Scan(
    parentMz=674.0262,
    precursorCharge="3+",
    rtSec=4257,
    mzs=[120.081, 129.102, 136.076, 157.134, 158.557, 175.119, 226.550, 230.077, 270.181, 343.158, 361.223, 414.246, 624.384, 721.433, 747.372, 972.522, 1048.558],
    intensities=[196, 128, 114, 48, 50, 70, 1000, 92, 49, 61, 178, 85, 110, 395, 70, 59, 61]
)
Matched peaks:
y1: 175.119
y4: 414.246
y6: 624.384
y7: 721.433
y7++: 361.223
y10: 1048.558
b8: 972.522
b13++: 747.372
immonium F: 120.081
Potential peptides:
- PKPNFQLFPDDPPIPAAR (fairly confident)
Bond coverage: 6 of 17
Source protein: alpha-D-xyloside xylohydrolase (FOMPIDRAFT_41842, S8G6T4)
Protein positions: 77-94
Observed mass: 2019.057 Da
Specificity: one end was not made by the enzyme
Order not fixed by the main ion series: P1-F8, P9-D11, P15-A17

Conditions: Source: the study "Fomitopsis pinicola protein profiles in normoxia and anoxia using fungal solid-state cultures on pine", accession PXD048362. Organism of origin: Fomitopsis pinicola. Digestion was done with trypsin. Spectrometer: Orbitrap Exploris 480.